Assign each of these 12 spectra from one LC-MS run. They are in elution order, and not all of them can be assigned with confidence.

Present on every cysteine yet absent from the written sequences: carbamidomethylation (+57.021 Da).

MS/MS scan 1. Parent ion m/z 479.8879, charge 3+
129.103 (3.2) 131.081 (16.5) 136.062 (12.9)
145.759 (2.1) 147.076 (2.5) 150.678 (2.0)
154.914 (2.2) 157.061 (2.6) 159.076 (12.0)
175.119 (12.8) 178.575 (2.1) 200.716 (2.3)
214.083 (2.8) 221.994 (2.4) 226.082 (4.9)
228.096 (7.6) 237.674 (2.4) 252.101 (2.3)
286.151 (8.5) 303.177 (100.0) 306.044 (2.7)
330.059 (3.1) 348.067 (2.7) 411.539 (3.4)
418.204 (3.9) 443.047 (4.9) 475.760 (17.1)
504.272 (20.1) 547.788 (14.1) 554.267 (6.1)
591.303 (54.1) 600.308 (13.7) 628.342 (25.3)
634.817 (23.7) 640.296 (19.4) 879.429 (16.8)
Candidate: ASSSGPRS(ph)PLDQR 99%
Formula: C54H93N20O24P; Theoretical neutral mass: 1436.6409 Da; Error: +0.7 ppm; Residues whose order the peaks leave open: A1-S2, S3-S8, P9-L10
Fragment annotation:
129.103 (3.2)(unassigned) 131.081 (16.5)(a(2)) 136.062 (12.9)(unassigned)
145.759 (2.1)(unassigned) 147.076 (2.5)(unassigned) 150.678 (2.0)(unassigned)
154.914 (2.2)(unassigned) 157.061 (2.6)(unassigned) 159.076 (12.0)(b(2))
175.119 (12.8)(y(1)) 178.575 (2.1)(unassigned) 200.716 (2.3)(unassigned)
214.083 (2.8)(unassigned) 221.994 (2.4)(unassigned) 226.082 (4.9)(unassigned)
228.096 (7.6)(b(3)-H2O) 237.674 (2.4)(unassigned) 252.101 (2.3)(unassigned)
286.151 (8.5)(y(2)-NH3) 303.177 (100.0)(y(2)) 306.044 (2.7)(unassigned)
330.059 (3.1)(unassigned) 348.067 (2.7)(unassigned) 411.539 (3.4)(unassigned)
418.204 (3.9)(y(3)) 443.047 (4.9)(unassigned) 475.760 (17.1)(y(8)-H3PO4 2+)
504.272 (20.1)(y(9)-H3PO4 2+) 547.788 (14.1)(y(10)-H3PO4 2+) 554.267 (6.1)(unassigned)
591.303 (54.1)(y(11)-H3PO4 2+) 600.308 (13.7)(unassigned) 628.342 (25.3)(y(5))
634.817 (23.7)(y(12)-H3PO4 2+) 640.296 (19.4)(y(11) 2+) 879.429 (16.8)(unassigned)

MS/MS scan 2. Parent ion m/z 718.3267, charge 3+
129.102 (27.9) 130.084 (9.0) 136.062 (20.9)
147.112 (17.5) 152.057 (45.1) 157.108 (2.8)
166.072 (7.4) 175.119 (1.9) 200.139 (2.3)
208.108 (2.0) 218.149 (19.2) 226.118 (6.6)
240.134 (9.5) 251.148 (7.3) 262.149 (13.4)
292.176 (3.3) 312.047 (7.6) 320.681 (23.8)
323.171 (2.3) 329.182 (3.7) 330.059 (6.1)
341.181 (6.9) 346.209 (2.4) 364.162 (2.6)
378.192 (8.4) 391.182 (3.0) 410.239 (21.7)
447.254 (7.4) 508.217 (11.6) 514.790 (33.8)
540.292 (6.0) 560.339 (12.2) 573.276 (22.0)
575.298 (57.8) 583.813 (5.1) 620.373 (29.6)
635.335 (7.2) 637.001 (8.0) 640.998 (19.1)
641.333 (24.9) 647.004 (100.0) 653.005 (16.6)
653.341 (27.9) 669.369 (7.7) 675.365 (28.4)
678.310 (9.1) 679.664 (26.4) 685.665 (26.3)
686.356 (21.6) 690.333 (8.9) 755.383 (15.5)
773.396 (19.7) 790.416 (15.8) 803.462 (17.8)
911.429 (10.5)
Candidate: RYPSS(ph)ISSS(ph)PQKDLTQAK 45% or RYPS(ph)SISSS(ph)PQKDLTQAK 25% or RYPSSIS(ph)SS(ph)PQKDLTQAK 10% or RYPSS(ph)ISS(ph)SPQKDLTQAK 5% or something else 15%
The fragments leave the site open.
Fragment annotation under the best match:
129.102 (27.9)(y(1)-H2O) 130.084 (9.0)(y(1)-NH3) 136.062 (20.9)(unassigned)
147.112 (17.5)(y(1)) 152.057 (45.1)(unassigned) 157.108 (2.8)(unassigned)
166.072 (7.4)(unassigned) 175.119 (1.9)(unassigned) 200.139 (2.3)(y(2)-H2O)
208.108 (2.0)(unassigned) 218.149 (19.2)(y(2)) 226.118 (6.6)(unassigned)
240.134 (9.5)(unassigned) 251.148 (7.3)(unassigned) 262.149 (13.4)(unassigned)
292.176 (3.3)(a(2)) 312.047 (7.6)(unassigned) 320.681 (23.8)(unassigned)
323.171 (2.3)(unassigned) 329.182 (3.7)(y(3)-NH3) 330.059 (6.1)(unassigned)
341.181 (6.9)(unassigned) 346.209 (2.4)(y(3)) 364.162 (2.6)(unassigned)
378.192 (8.4)(unassigned) 391.182 (3.0)(unassigned) 410.239 (21.7)(unassigned)
447.254 (7.4)(y(4)) 508.217 (11.6)(unassigned) 514.790 (33.8)(y(9) 2+)
540.292 (6.0)(unassigned) 560.339 (12.2)(y(5)) 573.276 (22.0)(b(5)-H3PO4)
575.298 (57.8)(unassigned) 583.813 (5.1)(unassigned) 620.373 (29.6)(unassigned)
635.335 (7.2)(unassigned) 637.001 (8.0)(unassigned) 640.998 (19.1)(unassigned)
641.333 (24.9)(unassigned) 647.004 (100.0)(unassigned) 653.005 (16.6)(unassigned)
653.341 (27.9)(unassigned) 669.369 (7.7)(unassigned) 675.365 (28.4)(y(6))
678.310 (9.1)(unassigned) 679.664 (26.4)(unassigned) 685.665 (26.3)(precursor-H3PO4 3+)
686.356 (21.6)(b(6)-H3PO4) 690.333 (8.9)(unassigned) 755.383 (15.5)(unassigned)
773.396 (19.7)(b(7)-H3PO4) 790.416 (15.8)(unassigned) 803.462 (17.8)(y(7))
911.429 (10.5)(unassigned)

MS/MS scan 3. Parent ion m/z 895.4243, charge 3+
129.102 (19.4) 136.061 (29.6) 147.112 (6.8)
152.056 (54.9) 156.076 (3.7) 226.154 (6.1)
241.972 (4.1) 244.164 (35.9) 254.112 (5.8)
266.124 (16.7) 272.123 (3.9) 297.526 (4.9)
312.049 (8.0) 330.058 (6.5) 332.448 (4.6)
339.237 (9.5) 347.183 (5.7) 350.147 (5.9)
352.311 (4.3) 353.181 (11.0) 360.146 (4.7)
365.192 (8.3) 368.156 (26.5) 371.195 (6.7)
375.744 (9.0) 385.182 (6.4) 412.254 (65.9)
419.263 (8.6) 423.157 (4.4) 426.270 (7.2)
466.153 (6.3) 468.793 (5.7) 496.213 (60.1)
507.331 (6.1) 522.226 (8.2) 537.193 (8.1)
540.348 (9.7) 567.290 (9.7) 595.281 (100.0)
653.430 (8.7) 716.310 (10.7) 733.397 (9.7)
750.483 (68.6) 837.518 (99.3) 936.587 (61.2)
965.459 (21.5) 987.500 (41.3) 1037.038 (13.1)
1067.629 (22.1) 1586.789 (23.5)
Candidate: TEHQVPSSVSS(ph)PDDAMVSPLKPAPK 70% or TEHQVPSSVS(ph)SPDDAMVSPLKPAPK 25%
The fragments leave the site open.
Fragment annotation under the best match:
129.102 (19.4)(y(1)-H2O) 136.061 (29.6)(unassigned) 147.112 (6.8)(y(1))
152.056 (54.9)(unassigned) 156.076 (3.7)(unassigned) 226.154 (6.1)(y(2)-H2O)
241.972 (4.1)(unassigned) 244.164 (35.9)(y(2)) 254.112 (5.8)(internal PSS-H2O)
266.124 (16.7)(internal HQ) 272.123 (3.9)(internal PSS) 297.526 (4.9)(unassigned)
312.049 (8.0)(unassigned) 330.058 (6.5)(unassigned) 332.448 (4.6)(unassigned)
339.237 (9.5)(internal PLK) 347.183 (5.7)(unassigned) 350.147 (5.9)(b(3)-H2O)
352.311 (4.3)(unassigned) 353.181 (11.0)(unassigned) 360.146 (4.7)(unassigned)
365.192 (8.3)(internal HQV) 368.156 (26.5)(b(3)) 371.195 (6.7)(unassigned)
375.744 (9.0)(y(7) 2+) 385.182 (6.4)(unassigned) 412.254 (65.9)(y(4))
419.263 (8.6)(y(8) 2+) 423.157 (4.4)(unassigned) 426.270 (7.2)(internal SPLK)
466.153 (6.3)(unassigned) 468.793 (5.7)(y(9) 2+) 496.213 (60.1)(b(4))
507.331 (6.1)(internal PLKPA) 522.226 (8.2)(unassigned) 537.193 (8.1)(unassigned)
540.348 (9.7)(y(5)) 567.290 (9.7)(a(5)) 595.281 (100.0)(b(5))
653.430 (8.7)(y(6)) 716.310 (10.7)(unassigned) 733.397 (9.7)(y(14) 2+)
750.483 (68.6)(y(7)) 837.518 (99.3)(y(8)) 936.587 (61.2)(y(9))
965.459 (21.5)(b(9)) 987.500 (41.3)(unassigned) 1037.038 (13.1)(unassigned)
1067.629 (22.1)(y(10)) 1586.789 (23.5)(unassigned)

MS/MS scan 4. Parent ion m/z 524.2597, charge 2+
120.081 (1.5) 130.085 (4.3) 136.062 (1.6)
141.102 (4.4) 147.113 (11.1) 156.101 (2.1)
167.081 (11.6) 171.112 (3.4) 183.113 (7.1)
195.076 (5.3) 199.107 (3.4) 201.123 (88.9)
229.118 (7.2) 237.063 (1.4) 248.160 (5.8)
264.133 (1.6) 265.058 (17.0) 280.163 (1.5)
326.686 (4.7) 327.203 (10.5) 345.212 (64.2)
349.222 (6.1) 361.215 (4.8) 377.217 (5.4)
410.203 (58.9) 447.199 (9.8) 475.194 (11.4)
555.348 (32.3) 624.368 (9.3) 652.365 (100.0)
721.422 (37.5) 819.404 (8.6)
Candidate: DLPS(ph)PLPTK 99%
Formula: C44H75N10O17P; Theoretical neutral mass: 1046.5049 Da; Error: -0.1 ppm; Residues whose order the peaks leave open: D1-L2, P3-S4, P5-L6
Fragment annotation:
120.081 (1.5)(unassigned) 130.085 (4.3)(y(1)-NH3) 136.062 (1.6)(unassigned)
141.102 (4.4)(unassigned) 147.113 (11.1)(y(1)) 156.101 (2.1)(unassigned)
167.081 (11.6)(unassigned) 171.112 (3.4)(internal PT-CO) 183.113 (7.1)(unassigned)
195.076 (5.3)(unassigned) 199.107 (3.4)(internal PT) 201.123 (88.9)(a(2))
229.118 (7.2)(b(2)) 237.063 (1.4)(internal PS(ph)-CO) 248.160 (5.8)(y(2))
264.133 (1.6)(unassigned) 265.058 (17.0)(internal PS(ph)) 280.163 (1.5)(unassigned)
326.686 (4.7)(unassigned) 327.203 (10.5)(y(3)-H2O) 345.212 (64.2)(y(3))
349.222 (6.1)(unassigned) 361.215 (4.8)(y(7)-H3PO4 2+) 377.217 (5.4)(unassigned)
410.203 (58.9)(y(7) 2+) 447.199 (9.8)(unassigned) 475.194 (11.4)(internal LPS(ph)P)
555.348 (32.3)(y(5)) 624.368 (9.3)(y(6)-H3PO4) 652.365 (100.0)(unassigned)
721.422 (37.5)(y(7)-H3PO4) 819.404 (8.6)(y(7))

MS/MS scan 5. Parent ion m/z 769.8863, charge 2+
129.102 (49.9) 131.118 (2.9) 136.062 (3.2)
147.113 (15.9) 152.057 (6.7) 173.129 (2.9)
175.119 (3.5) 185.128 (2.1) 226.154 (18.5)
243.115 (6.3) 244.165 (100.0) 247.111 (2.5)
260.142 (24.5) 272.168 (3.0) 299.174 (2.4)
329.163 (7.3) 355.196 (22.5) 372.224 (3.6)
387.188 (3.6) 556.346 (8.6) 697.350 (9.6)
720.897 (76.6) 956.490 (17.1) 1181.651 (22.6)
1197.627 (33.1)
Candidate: KMS(ph)IQDSLALQPK 60% or KMSIQDS(ph)LALQPK 35%
The fragments leave the site open.
Fragment annotation under the best match:
129.102 (49.9)(y(1)-H2O) 131.118 (2.9)(unassigned) 136.062 (3.2)(unassigned)
147.113 (15.9)(y(1)) 152.057 (6.7)(unassigned) 173.129 (2.9)(unassigned)
175.119 (3.5)(unassigned) 185.128 (2.1)(internal LA) 226.154 (18.5)(y(2)-H2O)
243.115 (6.3)(b(2)-NH3) 244.165 (100.0)(y(2)) 247.111 (2.5)(unassigned)
260.142 (24.5)(b(2)) 272.168 (3.0)(unassigned) 299.174 (2.4)(unassigned)
329.163 (7.3)(b(3)-H3PO4) 355.196 (22.5)(y(3)-NH3) 372.224 (3.6)(y(3))
387.188 (3.6)(internal DSLA) 556.346 (8.6)(y(5)) 697.350 (9.6)(unassigned)
720.897 (76.6)(precursor-H3PO4 2+) 956.490 (17.1)(b(9)-H3PO4) 1181.651 (22.6)(y(11)-H3PO4)
1197.627 (33.1)(b(11)-H3PO4)

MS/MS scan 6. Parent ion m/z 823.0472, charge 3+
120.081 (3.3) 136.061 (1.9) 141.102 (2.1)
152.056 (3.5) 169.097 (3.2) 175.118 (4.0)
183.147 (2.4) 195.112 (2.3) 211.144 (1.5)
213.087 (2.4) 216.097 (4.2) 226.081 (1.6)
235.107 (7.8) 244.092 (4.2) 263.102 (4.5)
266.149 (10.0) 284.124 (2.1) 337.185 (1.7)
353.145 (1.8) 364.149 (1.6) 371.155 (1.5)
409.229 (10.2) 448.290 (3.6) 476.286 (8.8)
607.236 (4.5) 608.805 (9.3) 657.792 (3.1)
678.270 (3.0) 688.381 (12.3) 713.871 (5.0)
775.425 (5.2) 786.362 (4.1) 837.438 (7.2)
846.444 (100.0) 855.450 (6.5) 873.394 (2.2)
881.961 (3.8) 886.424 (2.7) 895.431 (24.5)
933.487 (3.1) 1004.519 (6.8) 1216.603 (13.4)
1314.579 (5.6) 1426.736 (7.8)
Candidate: DFTNEAPPAPLPDASASPLS(ph)PHR 98%
Formula: C105H160N29O38P; Theoretical neutral mass: 2466.1217 Da; Error: -0.8 ppm; Residues whose order the peaks leave open: D1-F2, N4-E5, P7-L11, P12-A16, P18-S20, P21-H22
Fragment annotation:
120.081 (3.3)(imm. F) 136.061 (1.9)(unassigned) 141.102 (2.1)(internal AP-CO)
152.056 (3.5)(unassigned) 169.097 (3.2)(internal AP) 175.118 (4.0)(y(1))
183.147 (2.4)(internal PL-CO) 195.112 (2.3)(internal PP) 211.144 (1.5)(internal PL)
213.087 (2.4)(internal PD) 216.097 (4.2)(internal TN) 226.081 (1.6)(internal NE-H2O)
235.107 (7.8)(a(2)) 244.092 (4.2)(internal NE) 263.102 (4.5)(b(2))
266.149 (10.0)(internal APP) 284.124 (2.1)(internal PDA) 337.185 (1.7)(internal APPA)
353.145 (1.8)(unassigned) 364.149 (1.6)(b(3)) 371.155 (1.5)(internal PDAS)
409.229 (10.2)(y(3)) 448.290 (3.6)(unassigned) 476.286 (8.8)(internal PPAPL)
607.236 (4.5)(b(5)) 608.805 (9.3)(y(12)-H3PO4 2+) 657.792 (3.1)(y(12) 2+)
678.270 (3.0)(b(6)) 688.381 (12.3)(y(6)-H3PO4) 713.871 (5.0)(y(14)-H3PO4 2+)
775.425 (5.2)(y(7)-H3PO4) 786.362 (4.1)(y(6)) 837.438 (7.2)(unassigned)
846.444 (100.0)(unassigned) 855.450 (6.5)(unassigned) 873.394 (2.2)(y(7))
881.961 (3.8)(y(18)-H3PO4 2+) 886.424 (2.7)(y(17)-H2O 2+) 895.431 (24.5)(y(17) 2+)
933.487 (3.1)(y(9)-H3PO4) 1004.519 (6.8)(y(10)-H3PO4) 1216.603 (13.4)(y(12)-H3PO4)
1314.579 (5.6)(y(12)) 1426.736 (7.8)(y(14)-H3PO4)

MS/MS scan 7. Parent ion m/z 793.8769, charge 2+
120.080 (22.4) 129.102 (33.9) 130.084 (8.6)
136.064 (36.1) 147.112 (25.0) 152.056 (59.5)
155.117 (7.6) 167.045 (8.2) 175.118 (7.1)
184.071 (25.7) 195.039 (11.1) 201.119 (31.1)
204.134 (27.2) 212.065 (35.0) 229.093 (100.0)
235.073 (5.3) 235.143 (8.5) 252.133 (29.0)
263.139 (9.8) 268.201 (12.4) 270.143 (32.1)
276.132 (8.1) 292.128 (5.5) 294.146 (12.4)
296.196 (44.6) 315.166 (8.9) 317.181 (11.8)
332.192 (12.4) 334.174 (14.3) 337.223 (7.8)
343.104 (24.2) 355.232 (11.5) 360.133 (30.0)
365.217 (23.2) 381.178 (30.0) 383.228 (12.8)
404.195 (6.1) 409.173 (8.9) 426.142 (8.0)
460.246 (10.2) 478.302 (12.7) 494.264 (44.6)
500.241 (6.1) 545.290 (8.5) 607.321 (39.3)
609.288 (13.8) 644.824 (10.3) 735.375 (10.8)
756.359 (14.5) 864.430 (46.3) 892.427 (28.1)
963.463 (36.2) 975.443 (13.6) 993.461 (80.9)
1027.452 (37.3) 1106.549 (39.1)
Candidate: ISS(ph)LLEEQFQQGK 85% or IS(ph)SLLEEQFQQGK 10%
The fragments leave the site open.
Formula: C66H108N17O26P; Theoretical neutral mass: 1585.7389 Da; Error: +0.2 ppm; Residues whose order the peaks leave open: I1-L4
Fragment annotation under the best match:
120.080 (22.4)(imm. F) 129.102 (33.9)(y(1)-H2O) 130.084 (8.6)(y(1)-NH3)
136.064 (36.1)(unassigned) 147.112 (25.0)(y(1)) 152.056 (59.5)(unassigned)
155.117 (7.6)(unassigned) 167.045 (8.2)(unassigned) 175.118 (7.1)(unassigned)
184.071 (25.7)(unassigned) 195.039 (11.1)(unassigned) 201.119 (31.1)(unassigned)
204.134 (27.2)(y(2)) 212.065 (35.0)(unassigned) 229.093 (100.0)(unassigned)
235.073 (5.3)(unassigned) 235.143 (8.5)(unassigned) 252.133 (29.0)(unassigned)
263.139 (9.8)(unassigned) 268.201 (12.4)(unassigned) 270.143 (32.1)(b(3)-H3PO4)
276.132 (8.1)(unassigned) 292.128 (5.5)(unassigned) 294.146 (12.4)(unassigned)
296.196 (44.6)(unassigned) 315.166 (8.9)(y(3)-NH3) 317.181 (11.8)(unassigned)
332.192 (12.4)(y(3)) 334.174 (14.3)(unassigned) 337.223 (7.8)(unassigned)
343.104 (24.2)(unassigned) 355.232 (11.5)(unassigned) 360.133 (30.0)(unassigned)
365.217 (23.2)(unassigned) 381.178 (30.0)(unassigned) 383.228 (12.8)(b(4)-H3PO4)
404.195 (6.1)(internal QFQ) 409.173 (8.9)(unassigned) 426.142 (8.0)(unassigned)
460.246 (10.2)(y(4)) 478.302 (12.7)(unassigned) 494.264 (44.6)(unassigned)
500.241 (6.1)(unassigned) 545.290 (8.5)(unassigned) 607.321 (39.3)(y(5))
609.288 (13.8)(unassigned) 644.824 (10.3)(y(11)-H3PO4 2+) 735.375 (10.8)(y(6))
756.359 (14.5)(unassigned) 864.430 (46.3)(y(7)) 892.427 (28.1)(unassigned)
963.463 (36.2)(unassigned) 975.443 (13.6)(y(8)-H2O) 993.461 (80.9)(y(8))
1027.452 (37.3)(unassigned) 1106.549 (39.1)(y(9))

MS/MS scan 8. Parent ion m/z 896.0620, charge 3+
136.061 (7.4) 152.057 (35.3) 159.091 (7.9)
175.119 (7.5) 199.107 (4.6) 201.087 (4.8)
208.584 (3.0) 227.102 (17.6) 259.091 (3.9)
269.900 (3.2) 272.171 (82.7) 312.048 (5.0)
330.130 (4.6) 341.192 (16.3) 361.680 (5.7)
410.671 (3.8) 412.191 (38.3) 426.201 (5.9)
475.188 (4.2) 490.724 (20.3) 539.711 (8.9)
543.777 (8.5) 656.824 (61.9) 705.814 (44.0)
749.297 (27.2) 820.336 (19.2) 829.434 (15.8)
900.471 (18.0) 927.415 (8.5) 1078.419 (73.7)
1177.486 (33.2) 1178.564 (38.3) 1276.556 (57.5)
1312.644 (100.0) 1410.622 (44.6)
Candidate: DRAS(ph)PAAAEEVVPEWASCLKS(ph)PR 98%
Formula: C108H174N32O42P2S; Theoretical neutral mass: 2685.1659 Da; Error: -0.7 ppm; Residues whose order the peaks leave open: D1-A7, P13-A16, S17-S21
Fragment annotation:
136.061 (7.4)(unassigned) 152.057 (35.3)(unassigned) 159.091 (7.9)(imm. W)
175.119 (7.5)(y(1)) 199.107 (4.6)(internal PE-CO) 201.087 (4.8)(internal AE)
208.584 (3.0)(unassigned) 227.102 (17.6)(internal PE) 259.091 (3.9)(internal EE)
269.900 (3.2)(unassigned) 272.171 (82.7)(y(2)) 312.048 (5.0)(unassigned)
330.130 (4.6)(internal AEE) 341.192 (16.3)(y(3)-H3PO4) 361.680 (5.7)(b(8)-H3PO4 2+)
410.671 (3.8)(b(8) 2+) 412.191 (38.3)(b(4)-H3PO4) 426.201 (5.9)(b(9)-H3PO4 2+)
475.188 (4.2)(b(9) 2+) 490.724 (20.3)(b(10)-H3PO4 2+) 539.711 (8.9)(b(10) 2+)
543.777 (8.5)(y(9)-H3PO4 2+) 656.824 (61.9)(y(11)-H3PO4 2+) 705.814 (44.0)(y(11) 2+)
749.297 (27.2)(b(7)) 820.336 (19.2)(b(8)) 829.434 (15.8)(y(7)-H3PO4)
900.471 (18.0)(y(8)-H3PO4) 927.415 (8.5)(y(7)) 1078.419 (73.7)(b(10))
1177.486 (33.2)(b(11)) 1178.564 (38.3)(unassigned) 1276.556 (57.5)(b(12))
1312.644 (100.0)(y(11)-H3PO4) 1410.622 (44.6)(y(11))

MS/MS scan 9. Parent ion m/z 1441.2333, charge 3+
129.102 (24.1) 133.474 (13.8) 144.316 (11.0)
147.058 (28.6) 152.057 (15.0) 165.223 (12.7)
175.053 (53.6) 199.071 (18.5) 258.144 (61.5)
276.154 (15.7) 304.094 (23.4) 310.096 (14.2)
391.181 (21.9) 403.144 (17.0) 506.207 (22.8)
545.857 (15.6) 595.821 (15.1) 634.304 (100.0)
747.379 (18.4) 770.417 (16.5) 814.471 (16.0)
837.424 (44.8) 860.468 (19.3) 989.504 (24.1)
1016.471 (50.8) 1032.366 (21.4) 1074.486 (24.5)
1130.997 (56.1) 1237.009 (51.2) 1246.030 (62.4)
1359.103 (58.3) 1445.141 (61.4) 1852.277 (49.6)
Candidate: MESEGGADDS(ph)VEEGDLLCDDDNEDQGDNQLELIKDDEK 35% or MES(ph)EGGADDSVEEGDLLCDDDNEDQGDNQLELIKDDEK 25% or something else 40%
The fragments leave the site open.
Fragment annotation under the best match:
129.102 (24.1)(y(1)-H2O) 133.474 (13.8)(unassigned) 144.316 (11.0)(unassigned)
147.058 (28.6)(unassigned) 152.057 (15.0)(unassigned) 165.223 (12.7)(unassigned)
175.053 (53.6)(unassigned) 199.071 (18.5)(unassigned) 258.144 (61.5)(y(2)-H2O)
276.154 (15.7)(y(2)) 304.094 (23.4)(unassigned) 310.096 (14.2)(unassigned)
391.181 (21.9)(y(3)) 403.144 (17.0)(internal ESEG) 506.207 (22.8)(y(4))
545.857 (15.6)(unassigned) 595.821 (15.1)(unassigned) 634.304 (100.0)(y(5))
747.379 (18.4)(y(6)) 770.417 (16.5)(unassigned) 814.471 (16.0)(unassigned)
837.424 (44.8)(unassigned) 860.468 (19.3)(y(7)) 989.504 (24.1)(y(8))
1016.471 (50.8)(unassigned) 1032.366 (21.4)(unassigned) 1074.486 (24.5)(unassigned)
1130.997 (56.1)(unassigned) 1237.009 (51.2)(unassigned) 1246.030 (62.4)(unassigned)
1359.103 (58.3)(unassigned) 1445.141 (61.4)(unassigned) 1852.277 (49.6)(unassigned)

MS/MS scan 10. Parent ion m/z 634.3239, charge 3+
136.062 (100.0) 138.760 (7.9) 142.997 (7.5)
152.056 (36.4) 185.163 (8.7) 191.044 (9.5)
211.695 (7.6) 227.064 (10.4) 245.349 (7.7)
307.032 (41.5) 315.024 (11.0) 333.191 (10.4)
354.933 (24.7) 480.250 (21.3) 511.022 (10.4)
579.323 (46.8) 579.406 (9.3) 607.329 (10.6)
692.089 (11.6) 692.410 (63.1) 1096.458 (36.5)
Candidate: SDHPM(ox)IDINGIIVFGTR 90%
Formula: C83H133N23O26S; Theoretical neutral mass: 1899.9513 Da; Error: -0.7 ppm; Residues whose order the peaks leave open: S1-G10, G15-R17
Fragment annotation:
136.062 (100.0)(unassigned) 138.760 (7.9)(unassigned) 142.997 (7.5)(unassigned)
152.056 (36.4)(unassigned) 185.163 (8.7)(unassigned) 191.044 (9.5)(unassigned)
211.695 (7.6)(unassigned) 227.064 (10.4)(unassigned) 245.349 (7.7)(unassigned)
307.032 (41.5)(unassigned) 315.024 (11.0)(unassigned) 333.191 (10.4)(y(3))
354.933 (24.7)(unassigned) 480.250 (21.3)(y(4)) 511.022 (10.4)(unassigned)
579.323 (46.8)(y(5)) 579.406 (9.3)(unassigned) 607.329 (10.6)(unassigned)
692.089 (11.6)(unassigned) 692.410 (63.1)(y(6)) 1096.458 (36.5)(b(10))

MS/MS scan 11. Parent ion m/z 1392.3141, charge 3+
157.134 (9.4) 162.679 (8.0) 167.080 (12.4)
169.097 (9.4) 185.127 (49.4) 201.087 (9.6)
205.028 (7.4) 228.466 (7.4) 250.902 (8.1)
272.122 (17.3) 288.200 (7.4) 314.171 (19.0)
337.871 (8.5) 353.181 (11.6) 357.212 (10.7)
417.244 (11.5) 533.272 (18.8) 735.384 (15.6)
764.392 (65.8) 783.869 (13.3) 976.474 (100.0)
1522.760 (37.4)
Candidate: LAEAPS(ph)PAPTPSPTPVEDLGPQTSTSPGRLS(ph)PDFAEELR 15% or LAEAPSPAPTPS(ph)PTPVEDLGPQTSTSPGRLS(ph)PDFAEELR 10% or LAEAPSPAPTPSPTPVEDLGPQTSTS(ph)PGRLS(ph)PDFAEELR 5% or LAEAPSPAPT(ph)PSPTPVEDLGPQTSTSPGRLS(ph)PDFAEELR 5% or something else 65%
The fragments leave the site open.
Fragment annotation under the best match:
157.134 (9.4)(a(2)) 162.679 (8.0)(unassigned) 167.080 (12.4)(unassigned)
169.097 (9.4)(internal AP) 185.127 (49.4)(b(2)) 201.087 (9.6)(internal AE)
205.028 (7.4)(unassigned) 228.466 (7.4)(unassigned) 250.902 (8.1)(unassigned)
272.122 (17.3)(internal AEA) 288.200 (7.4)(y(2)) 314.171 (19.0)(b(3))
337.871 (8.5)(unassigned) 353.181 (11.6)(unassigned) 357.212 (10.7)(unassigned)
417.244 (11.5)(y(3)) 533.272 (18.8)(unassigned) 735.384 (15.6)(unassigned)
764.392 (65.8)(y(6)) 783.869 (13.3)(y(13) 2+) 976.474 (100.0)(y(8))
1522.760 (37.4)(unassigned)

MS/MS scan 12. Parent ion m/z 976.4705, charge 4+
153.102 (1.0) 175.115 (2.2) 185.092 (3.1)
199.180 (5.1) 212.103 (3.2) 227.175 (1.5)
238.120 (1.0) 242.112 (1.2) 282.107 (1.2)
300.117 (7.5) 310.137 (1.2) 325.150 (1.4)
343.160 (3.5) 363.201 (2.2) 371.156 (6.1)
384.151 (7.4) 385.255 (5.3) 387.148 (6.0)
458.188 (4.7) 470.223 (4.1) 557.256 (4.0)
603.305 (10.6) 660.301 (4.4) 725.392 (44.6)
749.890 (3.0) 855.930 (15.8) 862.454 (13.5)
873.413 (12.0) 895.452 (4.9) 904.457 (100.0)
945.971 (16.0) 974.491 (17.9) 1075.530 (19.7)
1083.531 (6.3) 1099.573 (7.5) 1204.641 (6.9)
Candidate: LLPNGDYLNVSPSDAVTTGT(ph)PPDFFSAALHPGGEPLR 85% or something else 15%
Formula: C172H261N44O58P; Theoretical neutral mass: 3901.8564 Da; Error: -0.9 ppm; Residues whose order the peaks leave open: P3-V10, S11-T20, P22-D23, S26-L29, P31-E34, P35-R37
Fragment annotation:
153.102 (1.0)(unassigned) 175.115 (2.2)(unassigned) 185.092 (3.1)(internal SP)
199.180 (5.1)(a(2)) 212.103 (3.2)(internal PN) 227.175 (1.5)(b(2))
238.120 (1.0)(unassigned) 242.112 (1.2)(unassigned) 282.107 (1.2)(internal PSD-H2O)
300.117 (7.5)(internal PSD) 310.137 (1.2)(internal PPD) 325.150 (1.4)(unassigned)
343.160 (3.5)(unassigned) 363.201 (2.2)(y(7) 2+) 371.156 (6.1)(internal PSDA)
384.151 (7.4)(internal PNGD) 385.255 (5.3)(y(3)) 387.148 (6.0)(internal SPSD)
458.188 (4.7)(unassigned) 470.223 (4.1)(internal PSDAV) 557.256 (4.0)(unassigned)
603.305 (10.6)(y(17) 3+) 660.301 (4.4)(internal PNGDYL) 725.392 (44.6)(y(7))
749.890 (3.0)(y(14) 2+) 855.930 (15.8)(y(16) 2+) 862.454 (13.5)(y(8))
873.413 (12.0)(unassigned) 895.452 (4.9)(y(17)-H2O 2+) 904.457 (100.0)(y(17) 2+)
945.971 (16.0)(y(18)-H3PO4 2+) 974.491 (17.9)(y(19)-H3PO4 2+) 1075.530 (19.7)(y(21)-H3PO4 2+)
1083.531 (6.3)(unassigned) 1099.573 (7.5)(b(10)) 1204.641 (6.9)(y(12))

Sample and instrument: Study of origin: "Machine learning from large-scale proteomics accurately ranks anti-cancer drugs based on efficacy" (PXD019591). The analysed material came from Homo sapiens. Sample details: material: cancer cell line. Peptides were produced with trypsin as the protease. Data were collected on Q Exactive Plus.